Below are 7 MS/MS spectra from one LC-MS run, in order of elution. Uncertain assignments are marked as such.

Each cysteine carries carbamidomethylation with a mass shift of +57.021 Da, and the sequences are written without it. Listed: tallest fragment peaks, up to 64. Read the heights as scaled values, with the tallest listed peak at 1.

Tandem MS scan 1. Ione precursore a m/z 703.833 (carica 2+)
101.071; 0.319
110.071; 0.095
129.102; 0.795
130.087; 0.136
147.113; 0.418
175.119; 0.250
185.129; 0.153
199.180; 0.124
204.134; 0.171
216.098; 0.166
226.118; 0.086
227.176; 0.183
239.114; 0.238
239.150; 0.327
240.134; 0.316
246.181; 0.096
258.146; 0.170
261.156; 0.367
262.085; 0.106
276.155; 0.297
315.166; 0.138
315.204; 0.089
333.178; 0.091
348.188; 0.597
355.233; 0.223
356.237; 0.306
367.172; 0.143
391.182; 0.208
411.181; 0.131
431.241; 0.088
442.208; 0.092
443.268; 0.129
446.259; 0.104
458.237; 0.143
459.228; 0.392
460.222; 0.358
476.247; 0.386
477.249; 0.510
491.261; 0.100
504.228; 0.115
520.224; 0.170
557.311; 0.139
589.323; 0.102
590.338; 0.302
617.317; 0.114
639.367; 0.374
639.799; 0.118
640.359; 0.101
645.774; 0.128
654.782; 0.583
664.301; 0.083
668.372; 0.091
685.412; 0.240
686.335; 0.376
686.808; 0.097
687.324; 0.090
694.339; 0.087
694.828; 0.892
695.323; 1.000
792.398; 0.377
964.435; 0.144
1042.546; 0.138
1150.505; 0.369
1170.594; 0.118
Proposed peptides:
  QKGETNEE[Methyl]CAVK (0.45)
  QKGETNE[Methyl]ECAVK (0.40)
The site of the modification is ambiguous.
Explained peaks (best match): {"147.113": "y1", "246.181": "y2", "477.249": "y4", "964.435": "y8", "1150.505": "y10", "639.799": "y11++", "129.102": "y1-H2O", "130.087": "y1-NH3", "460.222": "y4-NH3", "239.150": "b2-H2O", "240.134": "b2-NH3", "101.071": "a1", "694.828": "precursor-H2O++", "695.323": "precursor-NH3++", "315.166": "int. KGE"}

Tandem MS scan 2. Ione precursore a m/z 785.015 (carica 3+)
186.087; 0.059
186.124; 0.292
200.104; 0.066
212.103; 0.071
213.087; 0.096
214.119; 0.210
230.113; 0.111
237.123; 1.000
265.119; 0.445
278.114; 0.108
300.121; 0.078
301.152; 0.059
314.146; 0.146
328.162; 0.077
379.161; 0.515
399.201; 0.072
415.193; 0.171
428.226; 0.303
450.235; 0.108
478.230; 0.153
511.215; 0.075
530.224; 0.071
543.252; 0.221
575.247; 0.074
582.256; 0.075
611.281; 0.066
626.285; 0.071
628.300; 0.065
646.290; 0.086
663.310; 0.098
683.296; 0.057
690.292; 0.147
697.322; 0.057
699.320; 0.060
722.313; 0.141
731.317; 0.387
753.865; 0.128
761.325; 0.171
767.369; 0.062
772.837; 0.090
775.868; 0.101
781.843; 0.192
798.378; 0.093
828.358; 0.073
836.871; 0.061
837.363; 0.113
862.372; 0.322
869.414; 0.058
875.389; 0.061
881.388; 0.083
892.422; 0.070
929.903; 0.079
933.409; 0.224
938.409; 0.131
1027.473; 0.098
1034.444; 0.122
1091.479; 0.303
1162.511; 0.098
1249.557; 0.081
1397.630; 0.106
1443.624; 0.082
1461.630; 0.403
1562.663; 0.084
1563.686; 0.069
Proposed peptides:
  TYNVNAQTPDSAGTATAM[Oxidation]N[Deamidated]SGHK (0.99)
Formula: C95H149N29O39S
Explained peaks: {"428.226": "y4", "543.252": "y5", "690.292": "y6", "761.325": "y7", "862.372": "y8", "933.409": "y9", "1091.479": "y11", "1162.511": "y12", "1249.557": "y13", "1461.630": "y15", "731.317": "y15++", "1562.663": "y16", "781.843": "y16++", "881.388": "y18++", "938.409": "y19++", "265.119": "b2", "379.161": "b3", "478.230": "b4", "663.310": "b6", "892.422": "b8", "626.285": "y6-CH4SO", "697.322": "y7-CH4SO", "798.378": "y8-CH4SO", "869.414": "y9-CH4SO", "1027.473": "y11-CH4SO", "1397.630": "y15-CH4SO", "1443.624": "y15-H2O", "699.320": "y15-CH4SO++", "722.313": "y15-H2O++", "772.837": "y16-H2O++", "836.871": "y17-H2O++", "837.363": "y17-NH3++", "929.903": "y19-NH3++", "575.247": "b5-NH3", "646.290": "b6-NH3", "875.389": "b8-NH3", "237.123": "a2", "450.235": "a4", "186.087": "int. NA", "186.124": "int. NV-CO", "200.104": "int. AQ", "212.103": "int. QT-H2O", "213.087": "int. PD", "214.119": "int. NV", "230.113": "int. QT", "278.114": "int. YN", "300.121": "int. PDS", "301.152": "int. AQT", "314.146": "int. NAQ", "328.162": "int. NVN", "399.201": "int. NVNA", "415.193": "int. NAQT"}

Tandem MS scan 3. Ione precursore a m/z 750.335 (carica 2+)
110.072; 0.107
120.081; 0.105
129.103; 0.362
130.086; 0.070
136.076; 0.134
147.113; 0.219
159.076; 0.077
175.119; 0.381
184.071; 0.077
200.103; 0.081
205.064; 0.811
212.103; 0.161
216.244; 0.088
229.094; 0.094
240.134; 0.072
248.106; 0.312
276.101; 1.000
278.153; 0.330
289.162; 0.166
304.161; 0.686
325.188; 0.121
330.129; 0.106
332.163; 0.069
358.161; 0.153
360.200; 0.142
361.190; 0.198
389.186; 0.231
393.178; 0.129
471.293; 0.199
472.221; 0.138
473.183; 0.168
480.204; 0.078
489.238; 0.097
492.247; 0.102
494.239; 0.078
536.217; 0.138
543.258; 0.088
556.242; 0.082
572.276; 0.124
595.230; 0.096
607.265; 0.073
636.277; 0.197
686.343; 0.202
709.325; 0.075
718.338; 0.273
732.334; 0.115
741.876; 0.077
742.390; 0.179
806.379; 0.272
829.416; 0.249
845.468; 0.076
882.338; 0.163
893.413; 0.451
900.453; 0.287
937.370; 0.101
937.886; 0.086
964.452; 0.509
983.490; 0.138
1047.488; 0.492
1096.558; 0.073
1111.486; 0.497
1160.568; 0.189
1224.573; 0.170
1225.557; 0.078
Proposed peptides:
  MGAIM[Dioxidation]ASGIM[Oxidation]EAGGR (0.85)
Formula: C58H102N18O22S3
Explained peaks: {"175.119": "y1", "289.162": "y3", "360.200": "y4", "489.238": "y5", "636.277": "y6", "806.379": "y8", "893.413": "y9", "964.452": "y10", "536.217": "b5", "607.265": "b6", "472.221": "y5-NH3", "572.276": "y6-CH4SO", "732.334": "y7-NH3", "829.416": "y9-CH4SO", "900.453": "y10-CH4SO", "718.338": "precursor-CH4SO++"}

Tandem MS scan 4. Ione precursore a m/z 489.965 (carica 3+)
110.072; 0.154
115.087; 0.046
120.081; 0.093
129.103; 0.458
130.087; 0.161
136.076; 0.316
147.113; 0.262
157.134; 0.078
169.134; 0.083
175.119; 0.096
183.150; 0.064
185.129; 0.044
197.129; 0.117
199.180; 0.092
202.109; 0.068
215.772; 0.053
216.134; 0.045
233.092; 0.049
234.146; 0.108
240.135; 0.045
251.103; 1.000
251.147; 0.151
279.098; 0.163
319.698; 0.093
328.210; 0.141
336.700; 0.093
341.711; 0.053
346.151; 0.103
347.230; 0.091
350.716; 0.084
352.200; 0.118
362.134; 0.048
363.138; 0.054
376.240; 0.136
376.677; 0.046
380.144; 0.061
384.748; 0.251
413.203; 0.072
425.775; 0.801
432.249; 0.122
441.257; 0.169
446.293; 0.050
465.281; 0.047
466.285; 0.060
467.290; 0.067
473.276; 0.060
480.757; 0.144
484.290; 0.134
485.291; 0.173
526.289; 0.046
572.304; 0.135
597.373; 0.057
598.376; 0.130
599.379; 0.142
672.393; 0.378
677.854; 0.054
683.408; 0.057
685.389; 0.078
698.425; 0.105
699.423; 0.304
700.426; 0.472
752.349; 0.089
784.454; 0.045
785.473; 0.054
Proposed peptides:
  KESKPIIPESVLK (0.85)
Formula: C67H118N16O20 | Peptide ends: one end was not made by the enzyme
Explained peaks: {"147.113": "y1", "446.293": "y4", "672.393": "y6", "336.700": "y6++", "785.473": "y7", "473.276": "b4", "683.408": "b6", "129.103": "y1-H2O", "130.087": "y1-NH3", "240.135": "b2-H2O", "484.290": "precursor-NH3+++"}

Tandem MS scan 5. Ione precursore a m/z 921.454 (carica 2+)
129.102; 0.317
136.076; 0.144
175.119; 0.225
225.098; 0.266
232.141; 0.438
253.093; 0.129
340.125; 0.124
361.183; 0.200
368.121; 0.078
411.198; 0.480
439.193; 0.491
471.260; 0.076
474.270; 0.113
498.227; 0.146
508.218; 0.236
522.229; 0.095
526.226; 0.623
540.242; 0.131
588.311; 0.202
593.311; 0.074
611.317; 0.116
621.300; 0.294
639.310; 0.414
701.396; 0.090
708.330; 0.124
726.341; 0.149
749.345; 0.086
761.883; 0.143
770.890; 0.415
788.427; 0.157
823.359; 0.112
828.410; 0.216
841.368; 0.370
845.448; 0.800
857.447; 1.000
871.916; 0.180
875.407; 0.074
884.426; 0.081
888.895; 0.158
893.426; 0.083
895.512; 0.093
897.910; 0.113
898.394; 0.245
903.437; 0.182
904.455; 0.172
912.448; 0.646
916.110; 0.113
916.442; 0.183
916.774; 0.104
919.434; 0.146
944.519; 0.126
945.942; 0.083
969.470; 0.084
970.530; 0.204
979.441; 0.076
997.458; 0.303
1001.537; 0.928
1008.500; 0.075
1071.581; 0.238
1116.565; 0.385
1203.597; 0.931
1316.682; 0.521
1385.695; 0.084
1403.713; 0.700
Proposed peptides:
  VSDHSLSDGVGSLNLEGR (0.99)
Formula: C75H124N24O30 | Peptide ends: one end was not made by the enzyme
Explained peaks: {"175.119": "y1", "232.141": "y2", "361.183": "y3", "474.270": "y4", "588.311": "y5", "701.396": "y6", "788.427": "y7", "845.448": "y8", "944.519": "y9", "1001.537": "y10", "1116.565": "y11", "1203.597": "y12", "1316.682": "y13", "1403.713": "y14", "770.890": "y15++", "828.410": "y16++", "871.916": "y17++", "439.193": "b4", "526.226": "b5", "639.310": "b6", "726.341": "b7", "841.368": "b8", "898.394": "b9", "997.458": "b10", "1385.695": "y14-H2O", "761.883": "y15-H2O++", "508.218": "b5-H2O", "621.300": "b6-H2O", "708.330": "b7-H2O", "823.359": "b8-H2O", "979.441": "b10-H2O", "411.198": "a4", "498.227": "a5", "611.317": "a6", "969.470": "a10", "912.448": "precursor-H2O++", "225.098": "int. HS", "253.093": "int. DH", "340.125": "int. SDH"}

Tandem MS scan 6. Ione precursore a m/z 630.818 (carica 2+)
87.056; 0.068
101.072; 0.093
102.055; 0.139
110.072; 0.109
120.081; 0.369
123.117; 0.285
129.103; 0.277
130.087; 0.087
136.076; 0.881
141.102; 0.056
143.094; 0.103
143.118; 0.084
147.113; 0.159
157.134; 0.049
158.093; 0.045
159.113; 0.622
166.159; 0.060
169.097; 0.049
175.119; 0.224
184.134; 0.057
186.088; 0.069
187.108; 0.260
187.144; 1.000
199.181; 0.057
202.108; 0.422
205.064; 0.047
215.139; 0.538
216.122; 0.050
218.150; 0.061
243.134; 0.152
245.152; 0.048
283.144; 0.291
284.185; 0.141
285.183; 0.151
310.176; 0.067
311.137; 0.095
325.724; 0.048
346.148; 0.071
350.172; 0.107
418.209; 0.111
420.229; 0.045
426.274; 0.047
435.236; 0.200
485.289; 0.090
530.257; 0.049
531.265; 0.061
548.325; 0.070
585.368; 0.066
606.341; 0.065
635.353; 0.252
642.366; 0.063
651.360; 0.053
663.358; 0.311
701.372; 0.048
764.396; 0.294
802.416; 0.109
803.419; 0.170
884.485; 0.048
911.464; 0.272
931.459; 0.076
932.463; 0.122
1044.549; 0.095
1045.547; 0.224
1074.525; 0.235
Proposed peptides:
  SVYFESLPYR (0.99)
Formula: C60H85N13O17 | Peptide ends: one end was not made by the enzyme
Explained peaks: {"175.119": "y1", "435.236": "y3", "548.325": "y4", "635.353": "y5", "764.396": "y6", "911.464": "y7", "1074.525": "y8", "187.108": "b2", "350.172": "b3", "158.093": "y1-NH3", "418.209": "y3-NH3", "169.097": "b2-H2O", "159.113": "a2", "102.055": "imm(E)", "120.081": "imm(F)", "136.076": "imm(Y)"}

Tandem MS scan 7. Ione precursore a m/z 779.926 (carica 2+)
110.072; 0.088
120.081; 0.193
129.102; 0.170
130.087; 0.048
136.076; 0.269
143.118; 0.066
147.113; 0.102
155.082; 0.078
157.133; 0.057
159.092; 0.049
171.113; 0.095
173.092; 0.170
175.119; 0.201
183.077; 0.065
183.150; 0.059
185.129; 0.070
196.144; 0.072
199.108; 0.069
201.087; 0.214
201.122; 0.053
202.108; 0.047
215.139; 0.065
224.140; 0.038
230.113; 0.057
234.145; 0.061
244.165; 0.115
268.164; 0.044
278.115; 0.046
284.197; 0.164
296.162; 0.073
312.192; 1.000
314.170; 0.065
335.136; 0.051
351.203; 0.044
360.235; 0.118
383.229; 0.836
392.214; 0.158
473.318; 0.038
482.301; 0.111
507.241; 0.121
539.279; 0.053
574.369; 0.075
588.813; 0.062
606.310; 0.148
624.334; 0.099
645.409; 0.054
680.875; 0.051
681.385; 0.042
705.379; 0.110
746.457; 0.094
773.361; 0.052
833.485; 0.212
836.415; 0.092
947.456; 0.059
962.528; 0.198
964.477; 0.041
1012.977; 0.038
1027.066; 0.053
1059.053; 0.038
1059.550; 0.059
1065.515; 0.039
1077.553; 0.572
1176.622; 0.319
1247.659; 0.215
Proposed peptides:
  [Formyl]-GILAVDESTATIGKR (0.90)
Formula: C66H115N19O24
Explained peaks: {"175.119": "y1", "360.235": "y3", "473.318": "y4", "574.369": "y5", "645.409": "y6", "746.457": "y7", "833.485": "y8", "962.528": "y9", "1077.553": "y10", "539.279": "y10++", "1176.622": "y11", "588.813": "y11++", "1247.659": "y12", "624.334": "y12++", "680.875": "y13++", "199.108": "b2", "312.192": "b3", "383.229": "b4", "482.301": "b5", "1059.550": "y10-H2O", "171.113": "a2", "284.197": "a3", "155.082": "int. TA-H2O", "157.133": "int. LA-CO", "173.092": "int. TA", "185.129": "int. LA", "215.139": "int. TI"}

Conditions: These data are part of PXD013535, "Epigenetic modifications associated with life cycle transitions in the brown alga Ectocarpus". Taxonomy: Ectocarpus siliculosus. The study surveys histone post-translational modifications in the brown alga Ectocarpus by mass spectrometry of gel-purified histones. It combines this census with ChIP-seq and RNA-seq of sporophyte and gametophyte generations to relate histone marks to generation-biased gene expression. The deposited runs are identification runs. Sample details: strain: Ec32; material: histones from isolated nuclei; extract: acid-extracted histones, SDS-PAGE gel band, protease digest. Digestion protease: trypsin. Instrument and fragmentation method: Q Exactive HF-X, HCD.